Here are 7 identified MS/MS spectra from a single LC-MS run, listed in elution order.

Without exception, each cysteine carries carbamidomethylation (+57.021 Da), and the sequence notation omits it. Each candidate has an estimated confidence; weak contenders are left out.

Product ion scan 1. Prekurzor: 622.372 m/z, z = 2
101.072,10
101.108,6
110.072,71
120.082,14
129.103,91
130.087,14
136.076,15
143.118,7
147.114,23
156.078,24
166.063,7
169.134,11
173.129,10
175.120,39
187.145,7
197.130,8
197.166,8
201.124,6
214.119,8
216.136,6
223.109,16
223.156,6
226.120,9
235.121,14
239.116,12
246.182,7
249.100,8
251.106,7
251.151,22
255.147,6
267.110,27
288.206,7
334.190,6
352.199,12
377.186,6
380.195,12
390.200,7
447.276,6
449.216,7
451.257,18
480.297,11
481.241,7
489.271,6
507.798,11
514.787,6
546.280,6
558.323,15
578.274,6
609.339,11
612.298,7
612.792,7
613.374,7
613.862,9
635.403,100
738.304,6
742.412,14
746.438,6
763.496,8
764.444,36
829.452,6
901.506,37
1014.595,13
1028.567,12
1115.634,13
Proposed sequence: KTLHEPHILR, confident, 99%
Monoisotopic mass: 1242.7197 Da | Backbone bonds with an ion: 7 of 9
What each peak is:
101.072,10 unassigned
101.108,6 a1
110.072,71 H immonium
120.082,14 unassigned
129.103,91 unassigned
130.087,14 unassigned
136.076,15 unassigned
143.118,7 unassigned
147.114,23 unassigned
156.078,24 unassigned
166.063,7 unassigned
169.134,11 unassigned
173.129,10 unassigned
175.120,39 y1
187.145,7 unassigned
197.130,8 unassigned
197.166,8 unassigned
201.124,6 unassigned
214.119,8 unassigned
216.136,6 unassigned
223.109,16 unassigned
223.156,6 int LH-CO
226.120,9 unassigned
235.121,14 int PH
239.116,12 int HE-CO
246.182,7 unassigned
249.100,8 int HE-H2O
251.106,7 unassigned
251.151,22 int LH
255.147,6 unassigned
267.110,27 int HE
288.206,7 y2
334.190,6 int TLH-H2O
352.199,12 int TLH
377.186,6 unassigned
380.195,12 int LHE
390.200,7 unassigned
447.276,6 unassigned
449.216,7 unassigned
451.257,18 y7(2+)
480.297,11 b4
481.241,7 int TLHE
489.271,6 unassigned
507.798,11 y8(2+)
514.787,6 unassigned
546.280,6 unassigned
558.323,15 y9(2+)
578.274,6 unassigned
609.339,11 b5
612.298,7 unassigned
612.792,7 unassigned
613.374,7 prec-H2O(2+)
613.862,9 prec-NH3(2+)
635.403,100 y5
738.304,6 unassigned
742.412,14 unassigned
746.438,6 y6-H2O
763.496,8 unassigned
764.444,36 y6
829.452,6 unassigned
901.506,37 y7
1014.595,13 y8
1028.567,12 unassigned
1115.634,13 y9
Likely co-fragmented peptide: VNNSSPVGVGADK/2 at m/z 622.32, with y1 = 147.114; b2 = 214.119; y4 = 390.200; y5 = 489.271; y8 = 742.412; y9 = 829.452

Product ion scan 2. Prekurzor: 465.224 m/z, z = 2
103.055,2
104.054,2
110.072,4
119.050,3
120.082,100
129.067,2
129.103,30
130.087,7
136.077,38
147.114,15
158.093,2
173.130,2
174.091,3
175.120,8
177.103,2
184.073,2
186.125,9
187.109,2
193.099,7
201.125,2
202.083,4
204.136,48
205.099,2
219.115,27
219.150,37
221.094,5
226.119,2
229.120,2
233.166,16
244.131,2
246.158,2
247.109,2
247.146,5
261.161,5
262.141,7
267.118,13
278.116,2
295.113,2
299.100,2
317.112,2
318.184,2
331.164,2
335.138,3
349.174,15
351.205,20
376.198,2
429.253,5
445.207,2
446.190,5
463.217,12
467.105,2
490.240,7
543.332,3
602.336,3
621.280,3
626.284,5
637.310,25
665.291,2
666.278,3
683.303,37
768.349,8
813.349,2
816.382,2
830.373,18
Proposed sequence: VFGYNSDK, confident, 99%
Monoisotopic mass: 928.4290 Da | Backbone bonds with an ion: 7 of 7
What each peak is:
103.055,2 unassigned
104.054,2 unassigned
110.072,4 unassigned
119.050,3 unassigned
120.082,100 F immonium
129.067,2 unassigned
129.103,30 y1-H2O
130.087,7 y1-NH3
136.077,38 Y immonium
147.114,15 y1
158.093,2 unassigned
173.130,2 unassigned
174.091,3 unassigned
175.120,8 unassigned
177.103,2 int FG-CO
184.073,2 int NS-H2O
186.125,9 unassigned
187.109,2 unassigned
193.099,7 int GY-CO
201.125,2 unassigned
202.083,4 int NS
204.136,48 unassigned
205.099,2 int FG
219.115,27 unassigned
219.150,37 a2
221.094,5 int GY
226.119,2 unassigned
229.120,2 unassigned
233.166,16 unassigned
244.131,2 y2-H2O
246.158,2 unassigned
247.109,2 unassigned
247.146,5 b2
261.161,5 unassigned
262.141,7 y2
267.118,13 unassigned
278.116,2 int YN
295.113,2 unassigned
299.100,2 int NSD-H2O
317.112,2 int NSD
318.184,2 unassigned
331.164,2 y3-H2O
335.138,3 int GYN
349.174,15 y3
351.205,20 unassigned
376.198,2 unassigned
429.253,5 unassigned
445.207,2 y4-H2O
446.190,5 y4-NH3
463.217,12 y4
467.105,2 unassigned
490.240,7 unassigned
543.332,3 unassigned
602.336,3 unassigned
621.280,3 unassigned
626.284,5 y5
637.310,25 unassigned
665.291,2 y6-H2O
666.278,3 y6-NH3
683.303,37 y6
768.349,8 unassigned
813.349,2 y7-NH3
816.382,2 unassigned
830.373,18 y7
Likely co-fragmented peptide: YMFNNSR/2 at m/z 466.21, with y1 = 175.120; b2 = 295.113; y3 = 376.198; y4 = 490.240; y5 = 637.310; y6 = 768.349

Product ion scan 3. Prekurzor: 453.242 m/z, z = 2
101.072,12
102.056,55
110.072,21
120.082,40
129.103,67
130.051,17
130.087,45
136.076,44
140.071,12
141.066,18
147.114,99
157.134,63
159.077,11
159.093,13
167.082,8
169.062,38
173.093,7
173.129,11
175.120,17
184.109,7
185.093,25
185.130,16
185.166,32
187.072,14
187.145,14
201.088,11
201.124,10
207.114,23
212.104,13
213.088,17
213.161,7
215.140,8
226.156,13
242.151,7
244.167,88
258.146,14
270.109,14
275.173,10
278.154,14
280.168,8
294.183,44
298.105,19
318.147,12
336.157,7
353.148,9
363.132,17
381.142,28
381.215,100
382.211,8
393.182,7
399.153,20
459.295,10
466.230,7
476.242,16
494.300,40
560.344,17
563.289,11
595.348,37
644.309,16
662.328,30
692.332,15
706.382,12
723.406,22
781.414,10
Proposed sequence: QTLGFDPK, probable, 90%
Monoisotopic mass: 904.4654 Da | Backbone bonds with an ion: 3 of 7
What each peak is:
101.072,12 a1
102.056,55 unassigned
110.072,21 unassigned
120.082,40 F immonium
129.103,67 y1-H2O
130.051,17 unassigned
130.087,45 y1-NH3
136.076,44 unassigned
140.071,12 unassigned
141.066,18 unassigned
147.114,99 y1
157.134,63 unassigned
159.077,11 unassigned
159.093,13 unassigned
167.082,8 unassigned
169.062,38 unassigned
173.093,7 unassigned
173.129,11 unassigned
175.120,17 unassigned
184.109,7 unassigned
185.093,25 unassigned
185.130,16 unassigned
185.166,32 unassigned
187.072,14 unassigned
187.145,14 unassigned
201.088,11 unassigned
201.124,10 unassigned
207.114,23 unassigned
212.104,13 b2-H2O
213.088,17 b2-NH3
213.161,7 unassigned
215.140,8 unassigned
226.156,13 y2-H2O
242.151,7 unassigned
244.167,88 y2
258.146,14 unassigned
270.109,14 unassigned
275.173,10 unassigned
278.154,14 unassigned
280.168,8 unassigned
294.183,44 unassigned
298.105,19 unassigned
318.147,12 unassigned
336.157,7 unassigned
353.148,9 unassigned
363.132,17 unassigned
381.142,28 unassigned
381.215,100 unassigned
382.211,8 b4-H2O
393.182,7 unassigned
399.153,20 unassigned
459.295,10 unassigned
466.230,7 unassigned
476.242,16 unassigned
494.300,40 unassigned
560.344,17 unassigned
563.289,11 y5
595.348,37 unassigned
644.309,16 b6-H2O
662.328,30 unassigned
692.332,15 unassigned
706.382,12 unassigned
723.406,22 unassigned
781.414,10 unassigned

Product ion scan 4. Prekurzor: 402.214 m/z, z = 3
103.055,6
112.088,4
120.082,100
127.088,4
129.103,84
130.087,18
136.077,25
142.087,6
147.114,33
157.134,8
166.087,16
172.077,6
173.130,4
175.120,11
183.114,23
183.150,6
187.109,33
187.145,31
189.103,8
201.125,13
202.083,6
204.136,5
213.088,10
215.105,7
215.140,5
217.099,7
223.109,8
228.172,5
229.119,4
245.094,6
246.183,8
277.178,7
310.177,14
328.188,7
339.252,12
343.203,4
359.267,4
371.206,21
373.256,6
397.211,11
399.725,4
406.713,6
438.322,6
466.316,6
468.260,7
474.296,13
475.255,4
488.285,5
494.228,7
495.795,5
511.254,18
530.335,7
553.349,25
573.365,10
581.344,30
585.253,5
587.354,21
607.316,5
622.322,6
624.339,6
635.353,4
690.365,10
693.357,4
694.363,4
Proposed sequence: VKDEKPDINF, probable, 90%
Monoisotopic mass: 1203.6136 Da | Backbone bonds with an ion: 4 of 9
What each peak is:
103.055,6 unassigned
112.088,4 unassigned
120.082,100 F immonium
127.088,4 unassigned
129.103,84 unassigned
130.087,18 unassigned
136.077,25 unassigned
142.087,6 unassigned
147.114,33 unassigned
157.134,8 unassigned
166.087,16 y1
172.077,6 unassigned
173.130,4 unassigned
175.120,11 unassigned
183.114,23 unassigned
183.150,6 unassigned
187.109,33 unassigned
187.145,31 unassigned
189.103,8 unassigned
201.125,13 unassigned
202.083,6 unassigned
204.136,5 unassigned
213.088,10 unassigned
215.105,7 unassigned
215.140,5 unassigned
217.099,7 unassigned
223.109,8 unassigned
228.172,5 b2
229.119,4 unassigned
245.094,6 unassigned
246.183,8 unassigned
277.178,7 unassigned
310.177,14 unassigned
328.188,7 unassigned
339.252,12 unassigned
343.203,4 b3
359.267,4 unassigned
371.206,21 unassigned
373.256,6 unassigned
397.211,11 unassigned
399.725,4 unassigned
406.713,6 b7(2+)
438.322,6 unassigned
466.316,6 unassigned
468.260,7 unassigned
474.296,13 unassigned
475.255,4 unassigned
488.285,5 unassigned
494.228,7 unassigned
495.795,5 unassigned
511.254,18 unassigned
530.335,7 unassigned
553.349,25 unassigned
573.365,10 unassigned
581.344,30 unassigned
585.253,5 unassigned
587.354,21 unassigned
607.316,5 unassigned
622.322,6 unassigned
624.339,6 unassigned
635.353,4 unassigned
690.365,10 unassigned
693.357,4 unassigned
694.363,4 unassigned
Likely co-fragmented peptide: DVRPILNSYK/3 at m/z 402.23, with y1 = 147.114; b2 = 215.105; y2 = 310.177; b3 = 371.206; y3 = 397.211; b4 = 468.260; y4 = 511.254; b5 = 581.344; y5 = 624.339

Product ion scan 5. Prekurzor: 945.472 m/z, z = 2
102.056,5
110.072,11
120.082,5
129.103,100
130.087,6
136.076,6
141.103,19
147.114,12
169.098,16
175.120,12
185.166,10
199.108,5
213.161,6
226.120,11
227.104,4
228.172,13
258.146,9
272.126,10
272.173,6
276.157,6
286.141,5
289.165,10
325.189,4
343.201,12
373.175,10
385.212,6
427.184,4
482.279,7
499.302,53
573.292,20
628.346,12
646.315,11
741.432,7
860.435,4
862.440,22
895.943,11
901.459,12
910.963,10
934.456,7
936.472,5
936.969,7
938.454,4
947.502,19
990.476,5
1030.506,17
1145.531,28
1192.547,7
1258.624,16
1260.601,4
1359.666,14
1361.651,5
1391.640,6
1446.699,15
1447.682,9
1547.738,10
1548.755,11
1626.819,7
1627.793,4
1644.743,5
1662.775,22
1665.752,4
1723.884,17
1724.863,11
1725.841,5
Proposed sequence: VKDTSTLDECLEPLGGR, confident, 99%
Monoisotopic mass: 1888.9200 Da | Backbone bonds with an ion: 14 of 16
What each peak is:
102.056,5 E immonium
110.072,11 unassigned
120.082,5 unassigned
129.103,100 unassigned
130.087,6 unassigned
136.076,6 unassigned
141.103,19 unassigned
147.114,12 unassigned
169.098,16 unassigned
175.120,12 y1
185.166,10 unassigned
199.108,5 int EP-CO
213.161,6 unassigned
226.120,11 unassigned
227.104,4 int EP
228.172,13 b2
258.146,9 unassigned
272.126,10 unassigned
272.173,6 unassigned
276.157,6 unassigned
286.141,5 unassigned
289.165,10 y3
325.189,4 b3-H2O
343.201,12 b3
373.175,10 unassigned
385.212,6 unassigned
427.184,4 unassigned
482.279,7 y5-NH3
499.302,53 y5
573.292,20 unassigned
628.346,12 y6
646.315,11 unassigned
741.432,7 y7
860.435,4 b8
862.440,22 unassigned
895.943,11 y16(2+)
901.459,12 y8
910.963,10 unassigned
934.456,7 unassigned
936.472,5 prec-H2O(2+)
936.969,7 prec-NH3(2+)
938.454,4 unassigned
947.502,19 unassigned
990.476,5 unassigned
1030.506,17 y9
1145.531,28 y10
1192.547,7 unassigned
1258.624,16 y11
1260.601,4 unassigned
1359.666,14 y12
1361.651,5 unassigned
1391.640,6 b12
1446.699,15 y13
1447.682,9 unassigned
1547.738,10 y14
1548.755,11 unassigned
1626.819,7 unassigned
1627.793,4 unassigned
1644.743,5 unassigned
1662.775,22 y15
1665.752,4 unassigned
1723.884,17 unassigned
1724.863,11 unassigned
1725.841,5 unassigned

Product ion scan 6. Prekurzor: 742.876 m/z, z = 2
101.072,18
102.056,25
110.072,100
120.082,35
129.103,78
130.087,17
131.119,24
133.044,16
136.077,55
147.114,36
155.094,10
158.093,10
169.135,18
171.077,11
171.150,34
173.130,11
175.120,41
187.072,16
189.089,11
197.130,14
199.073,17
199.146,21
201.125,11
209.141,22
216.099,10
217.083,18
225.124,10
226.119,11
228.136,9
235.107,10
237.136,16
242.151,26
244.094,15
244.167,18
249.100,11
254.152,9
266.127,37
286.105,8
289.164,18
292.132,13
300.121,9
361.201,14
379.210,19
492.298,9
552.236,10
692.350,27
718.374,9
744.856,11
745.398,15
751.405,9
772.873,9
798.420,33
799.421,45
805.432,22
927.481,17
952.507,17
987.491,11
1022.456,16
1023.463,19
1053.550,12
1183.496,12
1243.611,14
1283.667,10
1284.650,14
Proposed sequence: LQSNYQSLEQFK, probable, 90%
Monoisotopic mass: 1483.7307 Da | Backbone bonds with an ion: 3 of 11
What each peak is:
101.072,18 Q immonium
102.056,25 E immonium
110.072,100 unassigned
120.082,35 F immonium
129.103,78 y1-H2O
130.087,17 y1-NH3
131.119,24 unassigned
133.044,16 unassigned
136.077,55 Y immonium
147.114,36 y1
155.094,10 unassigned
158.093,10 unassigned
169.135,18 unassigned
171.077,11 unassigned
171.150,34 unassigned
173.130,11 unassigned
175.120,41 unassigned
187.072,16 unassigned
189.089,11 unassigned
197.130,14 unassigned
199.073,17 unassigned
199.146,21 unassigned
201.125,11 unassigned
209.141,22 unassigned
216.099,10 unassigned
217.083,18 unassigned
225.124,10 b2-NH3
226.119,11 unassigned
228.136,9 unassigned
235.107,10 unassigned
237.136,16 unassigned
242.151,26 b2
244.094,15 unassigned
244.167,18 unassigned
249.100,11 unassigned
254.152,9 unassigned
266.127,37 unassigned
286.105,8 unassigned
289.164,18 unassigned
292.132,13 unassigned
300.121,9 unassigned
361.201,14 unassigned
379.210,19 unassigned
492.298,9 unassigned
552.236,10 unassigned
692.350,27 unassigned
718.374,9 unassigned
744.856,11 unassigned
745.398,15 unassigned
751.405,9 y6
772.873,9 unassigned
798.420,33 unassigned
799.421,45 unassigned
805.432,22 unassigned
927.481,17 unassigned
952.507,17 unassigned
987.491,11 unassigned
1022.456,16 unassigned
1023.463,19 unassigned
1053.550,12 unassigned
1183.496,12 unassigned
1243.611,14 y10
1283.667,10 unassigned
1284.650,14 unassigned

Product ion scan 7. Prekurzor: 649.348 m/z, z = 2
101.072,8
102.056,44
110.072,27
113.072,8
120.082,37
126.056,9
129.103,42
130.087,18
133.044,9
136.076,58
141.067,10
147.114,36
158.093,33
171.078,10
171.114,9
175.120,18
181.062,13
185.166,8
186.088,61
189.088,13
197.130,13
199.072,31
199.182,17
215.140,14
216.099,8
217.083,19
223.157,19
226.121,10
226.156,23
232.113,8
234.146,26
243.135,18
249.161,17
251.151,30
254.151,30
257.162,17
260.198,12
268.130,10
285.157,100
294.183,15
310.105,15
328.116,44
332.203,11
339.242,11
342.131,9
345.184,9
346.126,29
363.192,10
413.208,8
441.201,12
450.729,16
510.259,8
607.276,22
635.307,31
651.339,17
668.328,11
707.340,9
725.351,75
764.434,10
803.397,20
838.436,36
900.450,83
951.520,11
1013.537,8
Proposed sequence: NAVLPPAPEDFK, confident, 99%
Monoisotopic mass: 1296.6714 Da | Backbone bonds with an ion: 7 of 11
What each peak is:
101.072,8 unassigned
102.056,44 E immonium
110.072,27 unassigned
113.072,8 unassigned
120.082,37 F immonium
126.056,9 unassigned
129.103,42 y1-H2O
130.087,18 y1-NH3
133.044,9 unassigned
136.076,58 unassigned
141.067,10 unassigned
147.114,36 y1
158.093,33 a2
171.078,10 unassigned
171.114,9 unassigned
175.120,18 unassigned
181.062,13 unassigned
185.166,8 unassigned
186.088,61 b2
189.088,13 unassigned
197.130,13 unassigned
199.072,31 unassigned
199.182,17 unassigned
215.140,14 unassigned
216.099,8 unassigned
217.083,19 unassigned
223.157,19 unassigned
226.121,10 unassigned
226.156,23 unassigned
232.113,8 unassigned
234.146,26 unassigned
243.135,18 unassigned
249.161,17 unassigned
251.151,30 unassigned
254.151,30 unassigned
257.162,17 a3
260.198,12 unassigned
268.130,10 b3-NH3
285.157,100 b3
294.183,15 y2
310.105,15 unassigned
328.116,44 unassigned
332.203,11 unassigned
339.242,11 unassigned
342.131,9 int PED
345.184,9 unassigned
346.126,29 unassigned
363.192,10 unassigned
413.208,8 unassigned
441.201,12 unassigned
450.729,16 y8(2+)
510.259,8 unassigned
607.276,22 int PPAPED
635.307,31 y5
651.339,17 unassigned
668.328,11 unassigned
707.340,9 unassigned
725.351,75 unassigned
764.434,10 unassigned
803.397,20 y7
838.436,36 unassigned
900.450,83 y8
951.520,11 unassigned
1013.537,8 y9
Likely co-fragmented peptide: ESELLGGTFESK/2 at m/z 648.82, with b2 = 217.083; y2 = 234.146; b3 = 346.126; y3 = 363.192; y4 = 510.259; y6 = 668.328; y7 = 725.351; y8 = 838.436; y9 = 951.520

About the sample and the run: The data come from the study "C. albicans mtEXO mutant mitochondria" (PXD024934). Sample: Candida albicans. Sample details: material: isolated mitochondria; extract: FASP trypsin digest. Proteolytic enzyme: trypsin. Spectra from LTQ Orbitrap Elite, fragmentation method HCD.